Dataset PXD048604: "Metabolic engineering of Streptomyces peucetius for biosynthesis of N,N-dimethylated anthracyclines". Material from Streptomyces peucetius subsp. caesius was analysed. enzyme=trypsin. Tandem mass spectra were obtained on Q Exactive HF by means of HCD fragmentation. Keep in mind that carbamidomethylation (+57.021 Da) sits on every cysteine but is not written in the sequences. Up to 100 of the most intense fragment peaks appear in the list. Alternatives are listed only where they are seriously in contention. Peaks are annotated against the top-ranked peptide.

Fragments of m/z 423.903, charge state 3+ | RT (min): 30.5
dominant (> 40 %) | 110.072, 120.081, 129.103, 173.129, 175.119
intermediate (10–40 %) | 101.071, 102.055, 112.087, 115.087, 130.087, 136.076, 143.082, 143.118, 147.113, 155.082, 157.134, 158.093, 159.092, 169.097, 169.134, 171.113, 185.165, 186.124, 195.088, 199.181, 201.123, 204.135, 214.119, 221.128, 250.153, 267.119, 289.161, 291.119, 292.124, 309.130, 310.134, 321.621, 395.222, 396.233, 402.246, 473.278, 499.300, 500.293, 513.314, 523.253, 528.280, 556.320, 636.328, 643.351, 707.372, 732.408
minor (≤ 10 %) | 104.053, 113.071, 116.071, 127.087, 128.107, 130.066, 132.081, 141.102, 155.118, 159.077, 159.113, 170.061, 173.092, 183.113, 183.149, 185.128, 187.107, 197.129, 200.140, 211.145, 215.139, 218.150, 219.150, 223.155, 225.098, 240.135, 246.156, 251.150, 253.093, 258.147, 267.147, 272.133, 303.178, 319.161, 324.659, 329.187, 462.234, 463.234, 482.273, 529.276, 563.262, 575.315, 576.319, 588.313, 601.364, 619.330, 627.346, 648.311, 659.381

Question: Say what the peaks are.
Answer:
y1 175.119
y2 289.161
y3 402.246
y4 499.300
y4++ 250.153
y5 556.320
y6 643.351
b2 186.124
b6 528.280
b7 627.346
y1-NH3 158.093
y2-NH3 272.133
y4-NH3 482.273
b2-NH3 169.097
b3-H2O++ 113.071
imm R-NH3 112.087

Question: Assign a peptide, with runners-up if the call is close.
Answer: GKGGIDVSGPLNR
Certainty: secure, 99%

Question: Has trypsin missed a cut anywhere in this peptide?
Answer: Uncut after K2; total 1.